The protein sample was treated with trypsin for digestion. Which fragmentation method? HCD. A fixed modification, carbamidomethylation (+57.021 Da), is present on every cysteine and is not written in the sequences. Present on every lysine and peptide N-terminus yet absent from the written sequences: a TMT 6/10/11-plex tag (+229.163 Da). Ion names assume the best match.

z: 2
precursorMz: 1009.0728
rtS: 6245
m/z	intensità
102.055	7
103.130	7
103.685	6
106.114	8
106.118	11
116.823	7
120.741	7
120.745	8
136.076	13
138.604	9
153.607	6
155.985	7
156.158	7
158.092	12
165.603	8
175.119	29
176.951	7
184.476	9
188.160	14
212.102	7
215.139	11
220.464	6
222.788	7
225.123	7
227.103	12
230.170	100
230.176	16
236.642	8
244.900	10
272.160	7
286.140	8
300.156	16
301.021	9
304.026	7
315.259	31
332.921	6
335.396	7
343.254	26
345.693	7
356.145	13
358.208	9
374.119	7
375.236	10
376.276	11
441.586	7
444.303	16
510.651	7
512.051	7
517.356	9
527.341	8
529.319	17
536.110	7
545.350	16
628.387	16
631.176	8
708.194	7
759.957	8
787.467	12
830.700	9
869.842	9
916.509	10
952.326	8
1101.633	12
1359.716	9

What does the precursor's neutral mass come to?
Applying (m/z − 1.00728) × 2 yields 2016.131 Da.

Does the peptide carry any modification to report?
No, nothing to report.

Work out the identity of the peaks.
y1 175.119
y3 375.236
y7 787.467
y8 916.509
y13 1359.716
b1 343.254
b2 444.303
b3 545.350
b9 1101.633
y1-NH3 158.092
y3-NH3 358.208
b3-H2O 527.341
a1 315.259
a3 517.356
int TLG 272.160
int LGD 286.140
int LGE 300.156
imm(E) 102.055
cleaved tag 230.170

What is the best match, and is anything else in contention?
- LTTLGTLGDEILGEISR, 0.99

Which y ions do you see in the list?
y1, y3, y7, y8 and y13.